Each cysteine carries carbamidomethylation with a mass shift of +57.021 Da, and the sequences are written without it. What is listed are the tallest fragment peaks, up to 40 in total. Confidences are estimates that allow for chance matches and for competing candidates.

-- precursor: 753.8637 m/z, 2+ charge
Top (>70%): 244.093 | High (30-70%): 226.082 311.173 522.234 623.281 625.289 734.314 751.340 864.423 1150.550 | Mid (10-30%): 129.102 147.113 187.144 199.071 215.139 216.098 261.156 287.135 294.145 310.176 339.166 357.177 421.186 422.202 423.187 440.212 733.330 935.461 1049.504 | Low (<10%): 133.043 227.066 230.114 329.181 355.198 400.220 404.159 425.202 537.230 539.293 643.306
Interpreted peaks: y1-H2O = 129.102; imm(C(cam)) = 133.043; y1 = 147.113; int(IT-CO) = 187.144; int(IT) = 215.139; a2 = 216.098; b2-H2O = 226.082; b2-NH3 = 227.066; int(QT) = 230.114; b2 = 244.093; y2 = 261.156; int(TNA) = 287.135; a3 = 329.181; b3-H2O = 339.166; b3 = 357.177; int(ITNA) = 400.220; y3-NH3 = 404.159; y3 = 421.186; b4-H2O = 440.212; y4 = 522.234; y5 = 623.281; b6-H2O = 625.289; b6 = 643.306; y6-H2O = 733.330; y6-NH3 = 734.314; y6 = 751.340; y7 = 864.423; y8 = 935.461; y9 = 1049.504; y10 = 1150.550
Sequence: ENITNAIQTTCNK, firm
Modifications: only the fixed ones
Elemental formula: C60H103N19O24S
Monoisotopic mass: 1505.7144 Da
Precursor mass error: -1.0 ppm
Observed mass: 1505.713 Da
Stretches of unproven order: E1-N2

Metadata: Species in the dataset: Spodoptera frugiperda and Trichoplusia ni. Recorded for this sample: strain: Sf21; material: cells; extract: tryptic peptides, high pH reversed-phase prefractionated; method: MaxQuant Andromeda peak list, HCD FTMS. Proteins were proteolysed with trypsin. The software merged each recognised isotope cluster into one peak at charge 1.